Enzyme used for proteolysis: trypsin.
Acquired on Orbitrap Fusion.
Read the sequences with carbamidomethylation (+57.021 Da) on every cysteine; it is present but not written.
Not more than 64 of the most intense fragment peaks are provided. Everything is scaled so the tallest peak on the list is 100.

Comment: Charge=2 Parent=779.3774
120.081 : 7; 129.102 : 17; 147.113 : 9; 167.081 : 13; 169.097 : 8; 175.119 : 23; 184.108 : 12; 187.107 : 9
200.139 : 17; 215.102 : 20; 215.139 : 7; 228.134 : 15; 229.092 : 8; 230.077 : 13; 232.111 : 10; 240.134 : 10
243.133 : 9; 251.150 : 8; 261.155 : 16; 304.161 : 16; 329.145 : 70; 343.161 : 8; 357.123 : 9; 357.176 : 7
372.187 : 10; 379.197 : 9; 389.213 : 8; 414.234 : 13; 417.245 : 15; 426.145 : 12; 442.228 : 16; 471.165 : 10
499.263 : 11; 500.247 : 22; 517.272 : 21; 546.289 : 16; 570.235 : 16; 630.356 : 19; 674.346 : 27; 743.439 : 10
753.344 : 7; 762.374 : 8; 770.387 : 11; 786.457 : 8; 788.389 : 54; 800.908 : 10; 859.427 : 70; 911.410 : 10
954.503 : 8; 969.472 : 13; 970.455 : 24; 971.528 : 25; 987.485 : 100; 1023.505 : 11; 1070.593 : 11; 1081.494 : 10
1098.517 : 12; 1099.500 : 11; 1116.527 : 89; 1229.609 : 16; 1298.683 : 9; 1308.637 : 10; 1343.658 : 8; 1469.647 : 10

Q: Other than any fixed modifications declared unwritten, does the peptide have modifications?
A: No, none to report.

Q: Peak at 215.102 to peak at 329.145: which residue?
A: Gap: 114.043 | Match: asparagine (N) | Residue mass: 114.043

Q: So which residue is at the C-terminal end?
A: Arginine, symbol R.

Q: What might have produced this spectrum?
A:
  VDNLEQANQELER (high, 99%)

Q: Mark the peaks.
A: 175.12 = y1, 187.11 = a2, 200.14 = int(NL-CO), 215.10 = b2, 215.14 = int(LE-CO), 228.13 = int(NL), 230.08 = int(DN), 243.13 = int(LE), 304.16 = y2, 329.15 = b3, 343.16 = int(DNL), 357.18 = int(NLE), 414.23 = a4, 417.25 = y3, 442.23 = b4, 546.29 = y4, 674.35 = y5, 753.34 = b7-NH3, 788.39 = y6, 859.43 = y7, 969.47 = y8-H2O, 970.46 = y8-NH3, 987.49 = y8, 1098.52 = y9-H2O, 1099.50 = y9-NH3, 1116.53 = y9, 1229.61 = y10, 1343.66 = y11

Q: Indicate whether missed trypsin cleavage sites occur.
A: None.

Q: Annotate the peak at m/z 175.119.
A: That peak, m/z 175.119, is y1: the last residue (R), charge 1+.

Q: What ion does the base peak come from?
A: For m/z 987.485, the assignment is y8: the last 8 residues (QANQELER), charge 1+.